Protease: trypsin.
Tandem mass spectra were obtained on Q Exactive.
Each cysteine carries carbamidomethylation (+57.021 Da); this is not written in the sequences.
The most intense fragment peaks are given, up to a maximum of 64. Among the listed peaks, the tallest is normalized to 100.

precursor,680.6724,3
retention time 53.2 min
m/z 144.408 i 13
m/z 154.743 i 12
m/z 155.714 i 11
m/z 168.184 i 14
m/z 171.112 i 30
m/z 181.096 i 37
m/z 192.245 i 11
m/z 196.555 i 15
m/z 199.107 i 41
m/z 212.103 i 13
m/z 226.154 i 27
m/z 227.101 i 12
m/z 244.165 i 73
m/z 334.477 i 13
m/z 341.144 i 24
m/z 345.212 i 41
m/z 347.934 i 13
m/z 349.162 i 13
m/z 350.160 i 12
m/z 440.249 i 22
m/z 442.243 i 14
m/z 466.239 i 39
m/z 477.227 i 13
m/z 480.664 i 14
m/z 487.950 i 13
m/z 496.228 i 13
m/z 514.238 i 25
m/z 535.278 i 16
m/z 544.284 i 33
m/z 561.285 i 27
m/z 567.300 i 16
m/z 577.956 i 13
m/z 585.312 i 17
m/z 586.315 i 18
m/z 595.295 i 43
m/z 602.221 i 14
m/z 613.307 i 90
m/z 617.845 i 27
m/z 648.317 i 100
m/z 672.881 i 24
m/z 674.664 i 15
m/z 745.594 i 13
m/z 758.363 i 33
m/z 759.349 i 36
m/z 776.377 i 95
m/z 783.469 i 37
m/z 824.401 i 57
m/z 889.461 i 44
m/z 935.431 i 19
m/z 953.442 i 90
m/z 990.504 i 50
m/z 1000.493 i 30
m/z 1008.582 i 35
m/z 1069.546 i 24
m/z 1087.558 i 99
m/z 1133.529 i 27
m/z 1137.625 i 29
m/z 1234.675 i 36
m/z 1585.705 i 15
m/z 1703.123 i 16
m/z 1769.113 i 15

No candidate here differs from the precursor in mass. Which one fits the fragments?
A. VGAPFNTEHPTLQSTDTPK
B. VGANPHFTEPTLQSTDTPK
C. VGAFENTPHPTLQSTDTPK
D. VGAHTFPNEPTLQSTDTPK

Answer: D, VGAHTFPNEPTLQSTDTPK. A count of matched b and y ions gives 11 for A, 12 for B, 11 for C and 14 for D.

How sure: 0.99
Explained peaks:
171.112	internal PT-CO
181.096	internal PT-H2O
199.107	internal PT
212.103	internal PN
226.154	y2-H2O
227.101	internal EP
244.165	y2
341.144	internal PNE
345.212	y3
440.249	internal PTLQ
466.239	b5
477.227	b9++
535.278	y10-H2O++
544.284	y10++
561.285	y5
585.312	a6
595.295	b6-H2O
613.307	b6
648.317	y6
674.664	precursor-H2O+++
758.363	y7-H2O
759.349	y7-NH3
776.377	y7
824.401	b8
889.461	y8
935.431	b9-H2O
953.442	b9
990.504	y9
1069.546	y10-H2O
1087.558	y10
1133.529	b11-H2O